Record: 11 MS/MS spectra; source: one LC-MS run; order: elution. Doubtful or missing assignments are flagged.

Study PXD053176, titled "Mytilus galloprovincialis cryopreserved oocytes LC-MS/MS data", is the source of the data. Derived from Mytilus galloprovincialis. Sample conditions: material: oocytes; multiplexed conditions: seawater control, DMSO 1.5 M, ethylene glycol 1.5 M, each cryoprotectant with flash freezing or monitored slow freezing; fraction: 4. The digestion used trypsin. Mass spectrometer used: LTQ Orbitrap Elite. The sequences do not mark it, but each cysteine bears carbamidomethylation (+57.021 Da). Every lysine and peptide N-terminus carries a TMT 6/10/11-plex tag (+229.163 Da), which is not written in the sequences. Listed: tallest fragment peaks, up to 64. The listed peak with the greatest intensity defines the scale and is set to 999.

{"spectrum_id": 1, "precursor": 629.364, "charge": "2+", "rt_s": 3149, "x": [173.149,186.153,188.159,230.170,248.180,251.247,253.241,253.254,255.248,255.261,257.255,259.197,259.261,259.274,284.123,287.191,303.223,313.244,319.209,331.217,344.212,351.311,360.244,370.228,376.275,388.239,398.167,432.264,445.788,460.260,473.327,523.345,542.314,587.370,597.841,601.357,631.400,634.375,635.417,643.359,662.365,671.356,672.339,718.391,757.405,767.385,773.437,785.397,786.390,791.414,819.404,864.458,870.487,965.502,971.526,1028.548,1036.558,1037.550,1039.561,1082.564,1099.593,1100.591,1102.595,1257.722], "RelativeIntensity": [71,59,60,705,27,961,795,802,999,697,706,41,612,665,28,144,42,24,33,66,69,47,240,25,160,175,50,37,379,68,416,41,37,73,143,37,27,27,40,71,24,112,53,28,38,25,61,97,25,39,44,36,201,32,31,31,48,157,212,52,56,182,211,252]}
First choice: GTPGENPK
Confidence: very high
Peak labels: intact tag 230.170, a1 259.197, b1 287.191, a2 360.244, b2-H2O 370.228, y1 376.275, b2 388.239, y2 473.327, b4 542.314, y3 587.370, a5 643.359, b5 671.356, a6 757.405, b6-H2O 767.385, y5 773.437, b6 785.397, y6 870.487, y7 971.526, prec 1257.722

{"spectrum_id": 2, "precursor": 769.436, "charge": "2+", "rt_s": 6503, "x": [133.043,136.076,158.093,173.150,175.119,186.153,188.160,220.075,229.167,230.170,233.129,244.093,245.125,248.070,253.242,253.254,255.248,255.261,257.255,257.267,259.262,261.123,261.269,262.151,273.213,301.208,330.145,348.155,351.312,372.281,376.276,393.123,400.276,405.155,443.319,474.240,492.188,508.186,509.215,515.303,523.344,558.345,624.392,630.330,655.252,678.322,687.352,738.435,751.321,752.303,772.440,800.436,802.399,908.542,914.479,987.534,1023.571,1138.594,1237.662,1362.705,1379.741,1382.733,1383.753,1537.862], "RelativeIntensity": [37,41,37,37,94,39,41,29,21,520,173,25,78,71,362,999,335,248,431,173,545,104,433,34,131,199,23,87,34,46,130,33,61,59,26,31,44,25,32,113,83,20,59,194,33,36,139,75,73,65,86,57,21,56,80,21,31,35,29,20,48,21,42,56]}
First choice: AVDDGINTFK
Confidence: very high
Peak labels: intact tag 230.170, a1 273.213, b1 301.208, a2 372.281, y1 376.276, b2 400.276, b3 515.303, y2 523.344, y3 624.392, b4 630.330, b5 687.352, y4 738.435, a6 772.440, b6 800.436, y6 908.542, b7 914.479, y7 1023.571, y8 1138.594, y9 1237.662, prec 1537.862

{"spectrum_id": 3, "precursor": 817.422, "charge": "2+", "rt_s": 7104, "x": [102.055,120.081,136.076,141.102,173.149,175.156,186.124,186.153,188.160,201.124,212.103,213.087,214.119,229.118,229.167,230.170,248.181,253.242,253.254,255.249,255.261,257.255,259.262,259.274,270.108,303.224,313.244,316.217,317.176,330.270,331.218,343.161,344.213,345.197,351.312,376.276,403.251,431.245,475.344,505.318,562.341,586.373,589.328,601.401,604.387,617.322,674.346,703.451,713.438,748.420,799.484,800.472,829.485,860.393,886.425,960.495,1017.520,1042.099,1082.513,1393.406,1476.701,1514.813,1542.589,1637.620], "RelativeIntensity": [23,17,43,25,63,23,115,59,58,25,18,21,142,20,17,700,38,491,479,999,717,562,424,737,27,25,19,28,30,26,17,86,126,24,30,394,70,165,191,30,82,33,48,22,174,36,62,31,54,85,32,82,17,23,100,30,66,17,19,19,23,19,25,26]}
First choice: NSWGPDWGEK
Confidence: very high
Peak labels: imm E 102.055, intact tag 230.170, a1 316.217, b1 344.213, y1 376.276, a2 403.251, b2 431.245, y2 505.318, y3 562.341, a3 589.328, b3 617.322, b4 674.346, y4 748.420, b6 886.425, y6 960.495, y7 1017.520

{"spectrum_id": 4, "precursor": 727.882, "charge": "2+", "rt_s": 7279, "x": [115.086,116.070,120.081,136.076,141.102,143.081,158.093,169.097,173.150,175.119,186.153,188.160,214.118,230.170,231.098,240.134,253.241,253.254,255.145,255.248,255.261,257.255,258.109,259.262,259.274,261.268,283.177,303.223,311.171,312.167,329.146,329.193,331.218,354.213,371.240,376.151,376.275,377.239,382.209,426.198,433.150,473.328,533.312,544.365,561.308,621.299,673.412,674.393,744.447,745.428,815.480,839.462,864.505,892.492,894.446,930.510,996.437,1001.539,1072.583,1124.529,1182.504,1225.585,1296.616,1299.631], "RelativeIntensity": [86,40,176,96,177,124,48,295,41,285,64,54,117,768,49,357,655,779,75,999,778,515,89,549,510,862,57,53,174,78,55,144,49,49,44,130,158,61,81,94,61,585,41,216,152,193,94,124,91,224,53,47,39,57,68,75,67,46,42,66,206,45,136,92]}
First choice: TTEIAFLCDR
Confidence: high
Peak labels: imm F 120.081, y1-NH3 158.093, y1 175.119, intact tag 230.170, a1 303.223, b1 331.218, y3-NH3 433.150, a3 533.312, b3 561.308, b4 674.393, b5 745.428, a6 864.505, b6 892.492, y7 894.446, y9 1124.529

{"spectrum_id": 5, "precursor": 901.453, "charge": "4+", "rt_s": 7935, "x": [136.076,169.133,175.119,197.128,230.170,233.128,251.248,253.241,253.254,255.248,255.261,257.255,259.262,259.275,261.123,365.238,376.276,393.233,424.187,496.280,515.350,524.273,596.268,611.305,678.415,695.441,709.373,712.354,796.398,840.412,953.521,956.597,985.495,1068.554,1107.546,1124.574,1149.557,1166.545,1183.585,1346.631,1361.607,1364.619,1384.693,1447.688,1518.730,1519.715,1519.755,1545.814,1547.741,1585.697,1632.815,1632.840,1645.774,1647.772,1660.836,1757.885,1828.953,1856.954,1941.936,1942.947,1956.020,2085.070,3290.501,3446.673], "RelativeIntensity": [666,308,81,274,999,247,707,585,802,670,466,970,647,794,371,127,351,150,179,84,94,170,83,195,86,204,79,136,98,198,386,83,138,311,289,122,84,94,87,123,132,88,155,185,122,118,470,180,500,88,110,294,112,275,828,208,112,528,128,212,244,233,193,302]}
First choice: YMSTQQRPYYLPVVEATYDDEEYRK
Confidence: very high
Peak labels: imm Y 136.076, PV-CO internal 169.133, PV internal 197.128, intact tag 230.170, PY-CO internal 233.128, PY internal 261.123, a1 365.238, y1 376.276, b1 393.233, PYY internal 424.187, a2 496.280, y2-NH3 515.350, b2 524.273, b3 611.305, y3-NH3 678.415, y3 695.441, b4 712.354, b5 840.412, y5 953.521, y6 1068.554, b7-NH3 1107.546, b7 1124.574, y7-NH3 1166.545, y7 1183.585, y8 1346.631, b9 1384.693, y9 1447.688, y10 1518.730, a10 1519.755, b10 1547.741, a11 1632.840, y11 1647.772, b11 1660.836, b12 1757.885, a13 1828.953, b13 1856.954, y14 1942.947, b14 1956.020, b15 2085.070

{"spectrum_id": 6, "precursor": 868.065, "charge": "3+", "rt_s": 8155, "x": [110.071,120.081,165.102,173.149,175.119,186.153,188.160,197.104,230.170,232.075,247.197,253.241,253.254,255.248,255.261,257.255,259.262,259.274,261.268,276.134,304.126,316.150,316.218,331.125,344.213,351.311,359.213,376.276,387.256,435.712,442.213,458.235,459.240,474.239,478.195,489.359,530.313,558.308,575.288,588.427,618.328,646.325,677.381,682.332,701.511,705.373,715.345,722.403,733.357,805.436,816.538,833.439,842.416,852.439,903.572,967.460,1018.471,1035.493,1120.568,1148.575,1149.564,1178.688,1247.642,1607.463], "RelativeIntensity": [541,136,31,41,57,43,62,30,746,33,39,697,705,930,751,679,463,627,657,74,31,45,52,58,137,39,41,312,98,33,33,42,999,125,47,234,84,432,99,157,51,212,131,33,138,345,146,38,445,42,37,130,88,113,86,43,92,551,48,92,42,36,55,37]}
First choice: EDTASHMETEQFDGIACYLR
Confidence: very high
Peak labels: imm H 110.071, imm F 120.081, y1 175.119, intact tag 230.170, b1 359.213, b6(2+) 435.712, b2 474.239, b3 575.288, a4 618.328, b4 646.325, y5 682.332, b5-H2O 715.345, b5 733.357, y7 852.439, y8 967.460
Likely also present: NDVFQSDIVLK/2 at m/z 868.50, with y1 376.276, b2 459.240, y2 489.359, b3 558.308, y3 588.427, y4 701.511, b4 705.373, y5 816.538, b5 833.439, y6 903.572, b7 1035.493, b8 1148.575, b9 1247.642

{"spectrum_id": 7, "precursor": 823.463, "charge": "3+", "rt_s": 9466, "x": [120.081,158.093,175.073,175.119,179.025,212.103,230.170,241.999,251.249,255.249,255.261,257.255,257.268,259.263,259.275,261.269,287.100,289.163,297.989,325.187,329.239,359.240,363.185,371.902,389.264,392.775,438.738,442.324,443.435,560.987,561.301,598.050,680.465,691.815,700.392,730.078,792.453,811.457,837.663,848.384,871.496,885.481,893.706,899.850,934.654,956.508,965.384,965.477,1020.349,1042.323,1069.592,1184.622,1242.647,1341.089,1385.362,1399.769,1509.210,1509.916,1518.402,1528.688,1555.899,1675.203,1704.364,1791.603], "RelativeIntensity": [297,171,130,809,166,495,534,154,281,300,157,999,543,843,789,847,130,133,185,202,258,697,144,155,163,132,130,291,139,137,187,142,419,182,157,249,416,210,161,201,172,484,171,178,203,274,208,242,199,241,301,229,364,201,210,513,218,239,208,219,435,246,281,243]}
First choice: VIVRPVFEDDLAPNISDALR
Confidence: high
Peak labels: imm F 120.081, y1-NH3 158.093, y1 175.119, intact tag 230.170, PNI internal 325.187, b1 329.239, y3 359.240, b5-NH3(2+) 389.264, b2 442.324, y5 561.301, b4-NH3 680.465, b10(2+) 700.392, b12(2+) 792.453, y8 885.481, y9 956.508, y10 1069.592, y11 1184.622, b10 1399.769

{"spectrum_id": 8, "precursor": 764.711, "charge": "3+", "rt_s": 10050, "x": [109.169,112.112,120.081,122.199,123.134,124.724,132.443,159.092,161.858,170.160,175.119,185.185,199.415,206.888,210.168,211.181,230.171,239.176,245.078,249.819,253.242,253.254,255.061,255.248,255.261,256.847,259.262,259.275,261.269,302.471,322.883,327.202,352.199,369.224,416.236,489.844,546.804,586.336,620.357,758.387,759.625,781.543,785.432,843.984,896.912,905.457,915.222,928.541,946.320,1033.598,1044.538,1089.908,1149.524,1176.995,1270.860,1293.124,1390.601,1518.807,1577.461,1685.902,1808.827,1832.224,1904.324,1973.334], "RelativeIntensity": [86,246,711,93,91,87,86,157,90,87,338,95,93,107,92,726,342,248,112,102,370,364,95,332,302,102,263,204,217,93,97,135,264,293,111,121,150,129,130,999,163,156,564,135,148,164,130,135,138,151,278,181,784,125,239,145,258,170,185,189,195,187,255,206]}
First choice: GELGGDFEDVCVAMLTPPR
Confidence: very high
Peak labels: imm F 120.081, y1 175.119, intact tag 230.171, y3-NH3 352.199, y3 369.224, b2 416.236, b4 586.336, b6 758.387, y7 785.432, b7 905.457, y9 1044.538, b9 1149.524, b11-H2O 1390.601

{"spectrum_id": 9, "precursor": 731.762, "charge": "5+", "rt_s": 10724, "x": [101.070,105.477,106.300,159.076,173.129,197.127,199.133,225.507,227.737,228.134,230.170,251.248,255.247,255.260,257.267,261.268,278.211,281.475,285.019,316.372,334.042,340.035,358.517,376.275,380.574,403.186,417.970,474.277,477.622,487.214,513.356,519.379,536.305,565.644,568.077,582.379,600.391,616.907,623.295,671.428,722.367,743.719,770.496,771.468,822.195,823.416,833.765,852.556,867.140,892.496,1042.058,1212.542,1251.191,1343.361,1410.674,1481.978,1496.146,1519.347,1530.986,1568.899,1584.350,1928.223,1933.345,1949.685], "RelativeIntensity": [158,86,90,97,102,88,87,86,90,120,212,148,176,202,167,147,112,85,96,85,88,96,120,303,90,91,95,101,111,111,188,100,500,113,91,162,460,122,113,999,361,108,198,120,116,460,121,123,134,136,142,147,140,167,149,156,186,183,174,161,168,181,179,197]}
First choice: GILSAVQNSMDDLTQDQTVQETDITGECK
Confidence: high
Peak labels: imm Q 101.070, intact tag 230.170, y1 376.275, b3 513.356, y2 536.305, b4-H2O 582.379, b4 600.391, b5 671.428, y4 722.367, b6 770.496, y5 823.416

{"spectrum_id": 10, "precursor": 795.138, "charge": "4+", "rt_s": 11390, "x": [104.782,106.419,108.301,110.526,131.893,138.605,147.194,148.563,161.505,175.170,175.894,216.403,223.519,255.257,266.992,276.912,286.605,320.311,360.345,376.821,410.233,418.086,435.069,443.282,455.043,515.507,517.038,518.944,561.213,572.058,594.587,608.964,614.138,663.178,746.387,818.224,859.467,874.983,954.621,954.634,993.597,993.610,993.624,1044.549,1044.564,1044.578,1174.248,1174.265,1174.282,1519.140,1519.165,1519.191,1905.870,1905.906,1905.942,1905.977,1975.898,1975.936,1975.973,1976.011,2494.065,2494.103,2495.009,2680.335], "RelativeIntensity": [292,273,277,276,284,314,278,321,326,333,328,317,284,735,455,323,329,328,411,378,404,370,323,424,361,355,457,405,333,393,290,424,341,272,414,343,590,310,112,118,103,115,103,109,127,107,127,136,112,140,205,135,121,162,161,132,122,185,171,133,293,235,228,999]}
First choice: VNDSTIIGCGGDYADFQYLQSVIEQR
Confidence: low
Peak labels: b2 443.282, b5 746.387, b6 859.467

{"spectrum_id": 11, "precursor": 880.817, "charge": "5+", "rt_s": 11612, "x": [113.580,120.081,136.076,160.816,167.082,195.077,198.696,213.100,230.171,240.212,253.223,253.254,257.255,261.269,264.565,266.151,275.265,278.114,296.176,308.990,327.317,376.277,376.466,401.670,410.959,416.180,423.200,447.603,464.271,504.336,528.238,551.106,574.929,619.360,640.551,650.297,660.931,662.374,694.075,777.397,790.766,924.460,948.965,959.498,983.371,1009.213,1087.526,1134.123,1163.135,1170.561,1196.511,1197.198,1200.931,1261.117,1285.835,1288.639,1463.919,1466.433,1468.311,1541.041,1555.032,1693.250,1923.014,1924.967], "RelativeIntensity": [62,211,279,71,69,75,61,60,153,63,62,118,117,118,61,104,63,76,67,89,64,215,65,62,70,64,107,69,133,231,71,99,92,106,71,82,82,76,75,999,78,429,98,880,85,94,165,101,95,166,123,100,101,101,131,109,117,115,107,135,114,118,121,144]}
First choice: FSPTDFYTVMEPSVVGDCETTYNIETDIPNEDQK
Confidence: high
Peak labels: imm F 120.081, imm Y 136.076, intact tag 230.171, YN internal 278.114, y1 376.277, b2 464.271, y2 504.336, y3 619.360, b4 662.374, b5 777.397, b6 924.460, y6 959.498, b7 1087.526, b8-H2O 1170.561, y9 1288.639